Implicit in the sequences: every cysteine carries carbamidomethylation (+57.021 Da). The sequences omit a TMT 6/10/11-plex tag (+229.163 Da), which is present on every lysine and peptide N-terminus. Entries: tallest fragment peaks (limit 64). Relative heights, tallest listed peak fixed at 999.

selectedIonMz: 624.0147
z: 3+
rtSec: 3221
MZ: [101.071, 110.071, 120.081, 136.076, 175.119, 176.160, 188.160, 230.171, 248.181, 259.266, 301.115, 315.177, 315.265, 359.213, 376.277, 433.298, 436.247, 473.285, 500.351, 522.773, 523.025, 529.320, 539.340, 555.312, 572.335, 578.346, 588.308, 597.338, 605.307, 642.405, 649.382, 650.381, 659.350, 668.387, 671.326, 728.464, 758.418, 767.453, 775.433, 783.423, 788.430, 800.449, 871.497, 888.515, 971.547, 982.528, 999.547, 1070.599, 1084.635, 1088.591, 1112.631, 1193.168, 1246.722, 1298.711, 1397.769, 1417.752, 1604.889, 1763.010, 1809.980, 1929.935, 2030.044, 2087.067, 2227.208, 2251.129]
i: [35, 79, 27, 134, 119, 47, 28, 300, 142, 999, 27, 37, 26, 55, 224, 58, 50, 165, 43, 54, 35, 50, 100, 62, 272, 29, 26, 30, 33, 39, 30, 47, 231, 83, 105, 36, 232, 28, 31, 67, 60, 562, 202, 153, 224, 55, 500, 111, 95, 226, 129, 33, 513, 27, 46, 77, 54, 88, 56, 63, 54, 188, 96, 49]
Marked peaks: [(101.071, "imm(Q)"), (175.119, "y1+"), (230.171, "tag ion"), (301.115, "internal ADN"), (436.247, "b6++"), (473.285, "y4+"), (555.312, "b3-NH3+"), (572.335, "b3+"), (588.308, "y5+"), (659.350, "y6+"), (758.418, "y7+"), (783.423, "b5-NH3+"), (800.449, "b5+"), (971.547, "a7+"), (982.528, "b7-NH3+"), (999.547, "b7+"), (1070.599, "y10+"), (1084.635, "a8+"), (1112.631, "b8+"), (1298.711, "y12+"), (1397.769, "b11+")]
Possible identities:
* RADLDAQLVADNIAR	confident
Mods: only the fixed ones | Formula: C76[13C]4H137N24[15N]O26 | Mass error: -2.6 ppm | Bonds covered: 9 of 14 | Source protein: Small ribosomal subunit protein uS3 (rpsC, P21465) | Residues: 107-121 | Species: Bacillus subtilis | Order not shown by the fragments: R1-D3, L4-D5, N12-A14

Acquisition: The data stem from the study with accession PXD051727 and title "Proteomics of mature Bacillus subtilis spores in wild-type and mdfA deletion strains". The sample material stems from Bacillus subtilis PY79. The sample: strain: PY79; material: mature spores; extract: high pH reversed-phase peptide fraction; fraction: 4. Digested with trypsin. What were the spectra measured on? Orbitrap Fusion.